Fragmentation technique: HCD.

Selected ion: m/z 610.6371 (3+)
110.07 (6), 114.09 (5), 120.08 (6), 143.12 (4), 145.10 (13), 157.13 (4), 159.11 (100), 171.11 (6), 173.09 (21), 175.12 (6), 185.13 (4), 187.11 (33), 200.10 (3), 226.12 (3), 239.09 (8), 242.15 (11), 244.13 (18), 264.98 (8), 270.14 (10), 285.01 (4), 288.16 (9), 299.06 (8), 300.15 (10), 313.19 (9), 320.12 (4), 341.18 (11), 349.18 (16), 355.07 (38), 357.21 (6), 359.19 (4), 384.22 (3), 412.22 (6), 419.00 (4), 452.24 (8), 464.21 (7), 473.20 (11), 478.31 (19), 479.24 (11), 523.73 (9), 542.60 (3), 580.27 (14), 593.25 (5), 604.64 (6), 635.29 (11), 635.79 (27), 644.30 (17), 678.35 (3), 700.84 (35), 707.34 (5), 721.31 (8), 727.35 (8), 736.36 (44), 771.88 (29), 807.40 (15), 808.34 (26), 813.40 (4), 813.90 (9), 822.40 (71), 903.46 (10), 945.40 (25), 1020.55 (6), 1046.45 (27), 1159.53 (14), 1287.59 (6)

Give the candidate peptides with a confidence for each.
  SVTAALQLTHSQEDSSR | 0.99

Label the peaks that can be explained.
- 110.07: Imm-H
- 145.10: internal TA-28
- 157.13: internal AL-28
- 159.11: a2
- 173.09: internal TA
- 175.12: y1
- 185.13: internal AL
- 187.11: b2
- 226.12: internal TAA-18
- 242.15: internal LQ
- 244.13: internal TAA
- 270.14: b3-18
- 288.16: b3
- 313.19: internal ALQ
- 341.18: b4-18
- 349.18: y3
- 357.21: internal TAAL
- 359.19: b4
- 384.22: internal AALQ
- 412.22: b5-18
- 464.21: y4
- 473.20: y8^2
- 523.73: y9^2
- 580.27: y10^2
- 593.25: y5
- 604.64: precursor-18^3
- 635.29: y11-18^2
- 635.79: y11-17^2
- 644.30: y11^2
- 700.84: y12^2
- 721.31: y6
- 736.36: y13^2
- 771.88: y14^2
- 808.34: y7
- 813.40: y15-18^2
- 813.90: y15-17^2
- 822.40: y15^2
- 945.40: y8
- 1046.45: y9
- 1159.53: y10
- 1287.59: y11

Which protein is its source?
Polyhomeotic-like protein 2 (PHC2, Q8IXK0), residues 723 to 739.